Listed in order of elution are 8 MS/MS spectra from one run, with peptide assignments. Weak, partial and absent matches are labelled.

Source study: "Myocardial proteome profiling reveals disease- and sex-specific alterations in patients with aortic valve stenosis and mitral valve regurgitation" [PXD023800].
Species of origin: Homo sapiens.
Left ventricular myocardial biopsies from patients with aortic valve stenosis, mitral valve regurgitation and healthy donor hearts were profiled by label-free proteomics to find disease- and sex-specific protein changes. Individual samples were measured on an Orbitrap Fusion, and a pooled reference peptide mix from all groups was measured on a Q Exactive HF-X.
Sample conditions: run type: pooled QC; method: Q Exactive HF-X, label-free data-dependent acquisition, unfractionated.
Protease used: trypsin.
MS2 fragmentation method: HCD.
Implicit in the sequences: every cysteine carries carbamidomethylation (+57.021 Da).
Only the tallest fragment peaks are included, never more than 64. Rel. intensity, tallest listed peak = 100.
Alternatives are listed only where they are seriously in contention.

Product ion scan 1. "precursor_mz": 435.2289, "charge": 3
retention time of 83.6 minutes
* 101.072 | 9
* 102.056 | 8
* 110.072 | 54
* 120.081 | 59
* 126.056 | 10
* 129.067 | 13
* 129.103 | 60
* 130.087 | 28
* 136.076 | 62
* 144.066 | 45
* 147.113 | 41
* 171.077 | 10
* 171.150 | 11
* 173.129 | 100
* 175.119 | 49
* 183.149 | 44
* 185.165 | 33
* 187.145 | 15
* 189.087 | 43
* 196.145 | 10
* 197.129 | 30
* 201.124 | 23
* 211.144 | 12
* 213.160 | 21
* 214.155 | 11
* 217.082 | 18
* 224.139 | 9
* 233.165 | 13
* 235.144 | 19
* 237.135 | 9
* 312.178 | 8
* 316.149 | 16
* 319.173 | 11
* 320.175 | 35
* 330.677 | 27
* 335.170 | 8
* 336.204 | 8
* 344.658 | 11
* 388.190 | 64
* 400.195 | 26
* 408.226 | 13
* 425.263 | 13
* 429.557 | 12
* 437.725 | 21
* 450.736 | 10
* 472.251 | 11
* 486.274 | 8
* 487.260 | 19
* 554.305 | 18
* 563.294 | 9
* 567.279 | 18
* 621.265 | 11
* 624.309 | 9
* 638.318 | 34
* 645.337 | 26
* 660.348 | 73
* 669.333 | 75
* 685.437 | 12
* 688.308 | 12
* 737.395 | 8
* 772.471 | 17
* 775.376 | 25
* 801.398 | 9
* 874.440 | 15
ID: DTIVVHAGESFK with an M+1 precursor
Match probability: 99%
Organism: Homo sapiens
Peak identities: 147.113 y(1), 567.279 y(5), 638.318 y(6), 775.376 y(7), 388.190 y(7)^2, 874.440 y(8), 437.725 y(8)^2, 487.260 y(9)^2, 217.082 b(2), 129.103 y(1)-H2O, 130.087 y(1)-NH3, 189.087 a(2), 336.204 internal-VVH, 102.056 imm. E, 110.072 imm. H, 120.081 imm. F

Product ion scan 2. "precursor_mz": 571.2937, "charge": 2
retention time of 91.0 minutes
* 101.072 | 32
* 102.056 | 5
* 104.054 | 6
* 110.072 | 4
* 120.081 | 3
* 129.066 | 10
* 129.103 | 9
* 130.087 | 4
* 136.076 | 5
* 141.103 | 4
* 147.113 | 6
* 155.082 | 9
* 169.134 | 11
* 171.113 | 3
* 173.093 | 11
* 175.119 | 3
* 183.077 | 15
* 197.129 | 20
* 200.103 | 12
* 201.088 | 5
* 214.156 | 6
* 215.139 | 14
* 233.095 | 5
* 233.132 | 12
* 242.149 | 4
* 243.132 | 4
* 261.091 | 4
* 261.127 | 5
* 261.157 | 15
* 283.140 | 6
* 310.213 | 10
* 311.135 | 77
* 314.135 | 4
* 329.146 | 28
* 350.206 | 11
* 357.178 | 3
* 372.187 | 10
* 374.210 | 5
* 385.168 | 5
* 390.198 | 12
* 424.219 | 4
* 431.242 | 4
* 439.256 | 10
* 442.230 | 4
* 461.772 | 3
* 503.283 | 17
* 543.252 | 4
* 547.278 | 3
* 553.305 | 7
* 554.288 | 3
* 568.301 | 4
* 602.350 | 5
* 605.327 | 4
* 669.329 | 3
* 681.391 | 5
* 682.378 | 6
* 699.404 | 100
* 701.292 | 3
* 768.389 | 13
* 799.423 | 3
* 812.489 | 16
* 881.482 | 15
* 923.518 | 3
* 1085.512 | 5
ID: MESLIHHFK
Match probability: 75%
Peak identities: 147.113 y(1), 431.242 y(3), 568.301 y(4), 681.391 y(5), 261.091 b(2), 129.103 y(1)-H2O, 130.087 y(1)-NH3, 233.095 a(2), 102.056 imm. E, 104.054 imm. M, 110.072 imm. H, 120.081 imm. F

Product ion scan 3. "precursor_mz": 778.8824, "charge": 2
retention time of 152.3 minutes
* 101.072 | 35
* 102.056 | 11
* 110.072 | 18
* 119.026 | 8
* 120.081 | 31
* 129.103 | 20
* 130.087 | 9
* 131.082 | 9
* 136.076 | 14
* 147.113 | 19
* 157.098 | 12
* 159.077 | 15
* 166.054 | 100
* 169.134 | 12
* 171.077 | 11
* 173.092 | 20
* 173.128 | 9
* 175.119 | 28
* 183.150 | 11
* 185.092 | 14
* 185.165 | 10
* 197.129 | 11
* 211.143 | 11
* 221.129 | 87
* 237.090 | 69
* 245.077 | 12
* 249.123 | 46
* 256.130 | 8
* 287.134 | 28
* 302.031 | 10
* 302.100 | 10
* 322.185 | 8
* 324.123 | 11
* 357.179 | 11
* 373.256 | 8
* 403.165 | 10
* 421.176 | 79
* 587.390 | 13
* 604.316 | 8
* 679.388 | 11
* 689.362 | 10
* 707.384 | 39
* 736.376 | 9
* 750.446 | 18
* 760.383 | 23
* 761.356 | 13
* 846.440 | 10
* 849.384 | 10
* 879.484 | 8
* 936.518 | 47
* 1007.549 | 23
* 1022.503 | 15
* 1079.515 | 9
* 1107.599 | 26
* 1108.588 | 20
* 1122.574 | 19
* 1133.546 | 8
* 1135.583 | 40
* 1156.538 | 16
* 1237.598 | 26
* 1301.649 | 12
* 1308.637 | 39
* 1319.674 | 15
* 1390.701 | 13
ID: TFADDAGEYTIVVR
Match probability: 99%
Organism: Homo sapiens
Cleavage: one end was not made by the enzyme
Peak identities: 175.119 y(1), 373.256 y(3), 587.390 y(5), 750.446 y(6), 879.484 y(7), 936.518 y(8), 1007.549 y(9), 1122.574 y(10), 1237.598 y(11), 1308.637 y(12), 249.123 b(2), 221.129 a(2), 302.100 internal-ADD, 102.056 imm. E, 120.081 imm. F, 136.076 imm. Y

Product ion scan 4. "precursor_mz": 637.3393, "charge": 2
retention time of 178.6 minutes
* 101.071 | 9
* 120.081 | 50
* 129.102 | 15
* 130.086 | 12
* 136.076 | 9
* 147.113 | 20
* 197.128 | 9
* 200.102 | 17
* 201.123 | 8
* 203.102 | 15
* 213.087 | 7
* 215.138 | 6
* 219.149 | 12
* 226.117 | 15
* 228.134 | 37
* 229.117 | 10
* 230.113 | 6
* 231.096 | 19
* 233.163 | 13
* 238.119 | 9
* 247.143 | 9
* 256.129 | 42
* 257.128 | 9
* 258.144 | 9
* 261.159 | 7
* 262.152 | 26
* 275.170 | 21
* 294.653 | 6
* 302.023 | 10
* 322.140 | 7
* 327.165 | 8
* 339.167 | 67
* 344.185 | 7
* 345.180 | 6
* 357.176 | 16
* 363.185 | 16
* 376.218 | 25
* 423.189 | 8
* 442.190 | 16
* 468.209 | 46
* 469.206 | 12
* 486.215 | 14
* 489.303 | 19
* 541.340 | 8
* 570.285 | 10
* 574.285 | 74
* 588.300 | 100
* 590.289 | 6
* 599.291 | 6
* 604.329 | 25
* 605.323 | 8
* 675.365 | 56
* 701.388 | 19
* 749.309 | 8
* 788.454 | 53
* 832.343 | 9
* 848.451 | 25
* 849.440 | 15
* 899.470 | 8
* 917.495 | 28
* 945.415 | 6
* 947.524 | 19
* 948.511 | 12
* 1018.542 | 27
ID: [Formyl]-NITEIADLTQK
Match probability: 90%
Organism: Homo sapiens
Peak identities: 147.113 y(1), 275.170 y(2), 376.218 y(3), 489.303 y(4), 604.329 y(5), 675.365 y(6), 788.454 y(7), 917.495 y(8), 1018.542 y(9), 256.129 b(2), 357.176 b(3), 486.215 b(4), 129.102 y(1)-H2O, 130.086 y(1)-NH3, 258.144 y(2)-NH3, 238.119 b(2)-H2O, 339.167 b(3)-H2O, 468.209 b(4)-H2O, 228.134 a(2), 197.128 internal-IT-H2O, 201.123 internal-DL-CO, 203.102 internal-TE-CO, 213.087 internal-TE-H2O, 215.138 internal-IT, 229.117 internal-DL, 230.113 internal-TQ, 231.096 internal-TE, 101.071 imm. Q

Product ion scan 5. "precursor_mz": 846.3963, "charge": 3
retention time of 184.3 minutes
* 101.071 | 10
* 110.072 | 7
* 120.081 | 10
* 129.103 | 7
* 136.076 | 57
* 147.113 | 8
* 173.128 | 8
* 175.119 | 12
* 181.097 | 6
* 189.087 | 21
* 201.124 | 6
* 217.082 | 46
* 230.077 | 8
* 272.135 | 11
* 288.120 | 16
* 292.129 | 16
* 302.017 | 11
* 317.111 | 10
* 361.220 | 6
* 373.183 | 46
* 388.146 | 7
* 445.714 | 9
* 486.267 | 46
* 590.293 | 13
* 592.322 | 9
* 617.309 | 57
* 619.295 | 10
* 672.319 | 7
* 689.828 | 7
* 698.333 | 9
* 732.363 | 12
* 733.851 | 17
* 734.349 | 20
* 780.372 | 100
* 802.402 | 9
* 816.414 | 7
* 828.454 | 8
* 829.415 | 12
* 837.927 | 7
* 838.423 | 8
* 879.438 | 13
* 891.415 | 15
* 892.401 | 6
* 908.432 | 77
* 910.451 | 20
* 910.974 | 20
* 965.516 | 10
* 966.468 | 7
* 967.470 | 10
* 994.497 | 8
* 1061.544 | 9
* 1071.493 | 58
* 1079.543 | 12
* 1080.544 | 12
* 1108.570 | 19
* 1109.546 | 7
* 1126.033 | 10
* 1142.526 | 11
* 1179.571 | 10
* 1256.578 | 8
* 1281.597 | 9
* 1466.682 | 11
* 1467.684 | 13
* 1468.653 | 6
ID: SEAPPHIFSISDNAYQYMLTD[Dehydrated]R
Match probability: 80%
Also possible: SEAPPHIFSISDNAYQYMLT[Dehydrated]DR (confidence 10%)
Too few site-determining ions to place the modification firmly.
Peak identities for the first candidate: 175.119 y(1), 272.135 y(2), 373.183 y(3), 486.267 y(4), 617.309 y(5), 780.372 y(6), 908.432 y(7), 1071.493 y(8), 1142.526 y(9), 1256.578 y(10), 217.082 b(2), 288.120 b(3), 732.363 b(7), 879.438 b(8), 966.468 b(9), 1079.543 b(10), 1281.597 b(12), 698.333 b(13)^2, 1466.682 b(14), 733.851 b(14)^2, 891.415 y(7)-NH3, 445.714 y(7)-H2O^2, 1061.544 b(10)-H2O, 189.087 a(2), 173.128 internal-SI-CO, 201.124 internal-SI, 230.077 internal-DN, 292.129 internal-YQ, 317.111 internal-SDN, 388.146 internal-SDNA, 592.322 internal-PPHIF, 101.071 imm. Q, 110.072 imm. H, 120.081 imm. F, 136.076 imm. Y, 734.349 b(14)^2+i, 1080.544 b(10)+i, 1467.684 b(14)+i

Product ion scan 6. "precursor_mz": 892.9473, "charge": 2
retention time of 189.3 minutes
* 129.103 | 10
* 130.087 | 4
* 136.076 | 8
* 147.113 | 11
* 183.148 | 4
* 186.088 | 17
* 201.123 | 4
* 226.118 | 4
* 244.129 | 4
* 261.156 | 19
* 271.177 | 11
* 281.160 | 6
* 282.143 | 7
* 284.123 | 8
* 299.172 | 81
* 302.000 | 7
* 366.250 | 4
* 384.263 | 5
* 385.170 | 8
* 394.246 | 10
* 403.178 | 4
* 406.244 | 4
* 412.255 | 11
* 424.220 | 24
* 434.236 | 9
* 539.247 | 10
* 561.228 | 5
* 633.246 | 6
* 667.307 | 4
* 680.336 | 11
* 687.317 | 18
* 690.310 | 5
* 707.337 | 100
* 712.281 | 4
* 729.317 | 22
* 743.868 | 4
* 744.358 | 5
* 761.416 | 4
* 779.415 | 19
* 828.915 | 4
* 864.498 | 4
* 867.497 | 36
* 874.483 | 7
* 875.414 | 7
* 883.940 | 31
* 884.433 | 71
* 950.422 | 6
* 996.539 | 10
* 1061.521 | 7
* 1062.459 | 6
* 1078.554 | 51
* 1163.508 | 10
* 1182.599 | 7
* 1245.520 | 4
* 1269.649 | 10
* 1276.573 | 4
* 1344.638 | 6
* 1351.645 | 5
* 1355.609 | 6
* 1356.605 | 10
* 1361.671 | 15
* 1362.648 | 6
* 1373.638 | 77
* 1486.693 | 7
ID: QGLLPLTFADPADYNK + a sodium ion in place of a proton (+21.982 Da) (site open)
Match probability: 90%
Organism: Homo sapiens
Peak identities: 147.113 y(1), 261.156 y(2), 424.220 y(3), 539.247 y(4), 707.337 y(6), 1062.459 y(9), 1163.508 y(10), 1276.573 y(11), 1373.638 y(12), 687.317 y(12)^2, 743.868 y(13)^2, 828.915 y(15)^2, 186.088 b(2), 299.172 b(3), 412.255 b(4), 1078.554 b(10), 1361.671 b(13), 129.103 y(1)-H2O, 130.087 y(1)-NH3, 244.129 y(2)-NH3, 690.310 y(6)-NH3, 1356.605 y(12)-NH3, 281.160 b(3)-H2O, 282.143 b(3)-NH3, 394.246 b(4)-H2O, 1061.521 b(10)-NH3, 1344.638 b(13)-NH3, 271.177 a(3), 384.263 a(4), 883.940 parent-H2O^2, 884.433 parent-NH3^2, 284.123 internal-PAD, 561.228 internal-PADYN, 667.307 internal-PLTFAD[Cation:Na], 136.076 imm. Y

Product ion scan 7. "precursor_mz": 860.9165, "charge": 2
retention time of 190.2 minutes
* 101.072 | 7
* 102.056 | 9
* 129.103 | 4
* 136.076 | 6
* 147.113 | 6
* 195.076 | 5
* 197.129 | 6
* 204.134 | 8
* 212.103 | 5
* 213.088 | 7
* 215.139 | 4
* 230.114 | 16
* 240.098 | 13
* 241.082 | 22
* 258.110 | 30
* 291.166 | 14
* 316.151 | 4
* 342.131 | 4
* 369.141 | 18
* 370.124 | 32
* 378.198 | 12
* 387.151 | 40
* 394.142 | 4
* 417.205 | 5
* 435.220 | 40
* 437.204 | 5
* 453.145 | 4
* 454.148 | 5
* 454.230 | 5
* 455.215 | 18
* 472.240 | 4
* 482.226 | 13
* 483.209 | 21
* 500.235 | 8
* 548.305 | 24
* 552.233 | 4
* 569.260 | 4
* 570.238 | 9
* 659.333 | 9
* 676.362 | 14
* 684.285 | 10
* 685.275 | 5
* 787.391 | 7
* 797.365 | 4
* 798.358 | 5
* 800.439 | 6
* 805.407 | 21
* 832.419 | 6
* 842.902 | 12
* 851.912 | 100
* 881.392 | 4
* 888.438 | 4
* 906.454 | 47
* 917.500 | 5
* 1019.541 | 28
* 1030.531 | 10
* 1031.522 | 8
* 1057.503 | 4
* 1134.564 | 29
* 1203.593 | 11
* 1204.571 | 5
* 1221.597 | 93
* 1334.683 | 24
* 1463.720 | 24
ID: QEEISDLTEQLGSSGK
Match probability: 99%
Organism: Homo sapiens
Cleavage: one end was not made by the enzyme
Peak identities: 147.113 y(1), 204.134 y(2), 291.166 y(3), 378.198 y(4), 435.220 y(5), 548.305 y(6), 676.362 y(7), 805.407 y(8), 906.454 y(9), 1019.541 y(10), 1134.564 y(11), 1221.597 y(12), 1334.683 y(13), 1463.720 y(14), 258.110 b(2), 387.151 b(3), 500.235 b(4), 129.103 y(1)-H2O, 417.205 y(5)-H2O, 659.333 y(7)-NH3, 787.391 y(8)-H2O, 888.438 y(9)-H2O, 1203.593 y(12)-H2O, 1204.571 y(12)-NH3, 240.098 b(2)-H2O, 241.082 b(2)-NH3, 369.141 b(3)-H2O, 370.124 b(3)-NH3, 482.226 b(4)-H2O, 483.209 b(4)-NH3, 569.260 b(5)-H2O, 570.238 b(5)-NH3, 684.285 b(6)-H2O, 797.365 b(7)-H2O, 798.358 b(7)-NH3, 101.072 a(1), 230.114 a(2), 472.240 a(4), 851.912 parent-H2O^2, 197.129 internal-LT-H2O, 215.139 internal-LT, 316.151 internal-ISD, 102.056 imm. E

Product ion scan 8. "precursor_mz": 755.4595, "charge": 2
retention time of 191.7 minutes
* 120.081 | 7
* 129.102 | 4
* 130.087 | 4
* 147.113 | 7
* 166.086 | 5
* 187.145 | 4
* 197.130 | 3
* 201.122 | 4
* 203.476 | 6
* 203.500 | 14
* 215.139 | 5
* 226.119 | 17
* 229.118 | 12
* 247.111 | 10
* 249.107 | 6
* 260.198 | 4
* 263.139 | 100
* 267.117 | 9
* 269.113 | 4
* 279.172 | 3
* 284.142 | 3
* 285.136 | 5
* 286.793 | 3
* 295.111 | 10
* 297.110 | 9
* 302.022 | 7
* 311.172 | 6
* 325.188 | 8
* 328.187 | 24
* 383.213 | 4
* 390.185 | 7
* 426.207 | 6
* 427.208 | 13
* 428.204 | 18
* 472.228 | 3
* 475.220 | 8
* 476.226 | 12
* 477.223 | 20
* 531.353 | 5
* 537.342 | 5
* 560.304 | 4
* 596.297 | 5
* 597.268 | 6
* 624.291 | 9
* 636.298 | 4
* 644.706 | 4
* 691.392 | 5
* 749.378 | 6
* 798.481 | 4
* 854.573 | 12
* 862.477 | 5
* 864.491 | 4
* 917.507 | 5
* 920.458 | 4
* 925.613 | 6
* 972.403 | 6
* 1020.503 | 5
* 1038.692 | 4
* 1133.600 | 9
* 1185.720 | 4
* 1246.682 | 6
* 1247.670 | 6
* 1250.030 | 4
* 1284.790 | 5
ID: PQVM[Oxidation]LAPLISIALK
Match probability: 90%
Organism: Homo sapiens
Cleavage: one end was not made by the enzyme
Peak identities: 147.113 y(1), 260.198 y(2), 531.353 y(5), 854.573 y(8), 925.613 y(9), 1038.692 y(10), 1185.720 y(11), 1284.790 y(12), 226.119 b(2), 325.188 b(3), 472.228 b(4), 129.102 y(1)-H2O, 130.087 y(1)-NH3